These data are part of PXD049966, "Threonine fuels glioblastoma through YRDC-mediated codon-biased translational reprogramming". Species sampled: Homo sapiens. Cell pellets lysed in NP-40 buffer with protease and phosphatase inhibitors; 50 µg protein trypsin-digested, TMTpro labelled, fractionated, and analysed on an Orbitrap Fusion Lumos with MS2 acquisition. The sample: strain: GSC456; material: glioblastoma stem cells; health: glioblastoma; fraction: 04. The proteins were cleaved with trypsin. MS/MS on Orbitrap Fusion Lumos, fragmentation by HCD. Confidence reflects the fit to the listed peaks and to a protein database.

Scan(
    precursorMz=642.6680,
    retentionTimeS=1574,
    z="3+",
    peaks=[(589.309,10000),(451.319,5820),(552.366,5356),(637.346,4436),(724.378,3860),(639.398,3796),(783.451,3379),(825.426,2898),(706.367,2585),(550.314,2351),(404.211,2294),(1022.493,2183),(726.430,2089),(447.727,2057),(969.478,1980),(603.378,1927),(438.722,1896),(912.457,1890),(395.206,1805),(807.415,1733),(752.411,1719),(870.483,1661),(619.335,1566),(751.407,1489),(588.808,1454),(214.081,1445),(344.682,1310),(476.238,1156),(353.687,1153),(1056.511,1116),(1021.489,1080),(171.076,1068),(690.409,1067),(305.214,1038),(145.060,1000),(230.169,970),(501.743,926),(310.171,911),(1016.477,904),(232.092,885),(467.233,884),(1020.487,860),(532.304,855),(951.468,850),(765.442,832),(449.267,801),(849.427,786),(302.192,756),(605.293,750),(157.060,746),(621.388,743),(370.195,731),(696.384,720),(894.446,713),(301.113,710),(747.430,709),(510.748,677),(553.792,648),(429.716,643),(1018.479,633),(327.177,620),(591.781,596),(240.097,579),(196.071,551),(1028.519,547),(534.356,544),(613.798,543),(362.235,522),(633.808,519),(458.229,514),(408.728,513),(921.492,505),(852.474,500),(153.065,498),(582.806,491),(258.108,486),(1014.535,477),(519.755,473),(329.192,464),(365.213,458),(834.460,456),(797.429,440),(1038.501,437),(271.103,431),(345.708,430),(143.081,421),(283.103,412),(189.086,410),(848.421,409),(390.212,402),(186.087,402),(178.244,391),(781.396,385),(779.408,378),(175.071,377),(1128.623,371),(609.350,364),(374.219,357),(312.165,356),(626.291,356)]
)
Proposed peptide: [+304.2071]-GSTSSTSGSSGSSTK[+304.2071]
Estimated confidence: almost certain
Other candidates: nothing close
Formula: C64[13C]14H134N18[15N]4O33
Theoretical neutral mass: 1924.9835 Da
Matched intensity: 52%
Backbone bonds with an ion: 14 of 14
Protein: SAFB-like transcription modulator (SLTM, Q9NWH9)
Residues: 370-384
Organism: Homo sapiens
Peaks accounted for:
  451.32 y1
  552.37 y2
  637.35 b4
  724.38 b5
  639.40 y3
  783.45 y5
  825.43 b6
  706.37 b5-H2O
  550.31 b3
  726.43 y4
  969.48 b8
  912.46 b7
  807.42 b6-H2O
  870.48 y6
  619.34 b4-H2O
  214.08 int(SGS-H2O)
  1056.51 b9
  171.08 int(ST-H2O)
  305.21 tag ion
  145.06 int(SG)
  232.09 int(SGS)
  532.30 b3-H2O
  951.47 b8-H2O
  765.44 y5-H2O
  449.27 b2
  157.06 int(SS-H2O)
  621.39 y3-H2O
  696.38 a5
  894.45 b7-H2O
  1028.52 a9
  534.36 y2-H2O
  362.24 b1
  852.47 y6-H2O
  1014.54 y8
  797.43 a6
  1038.50 b9-H2O
  189.09 int(ST)
  175.07 int(SS)
  609.35 a4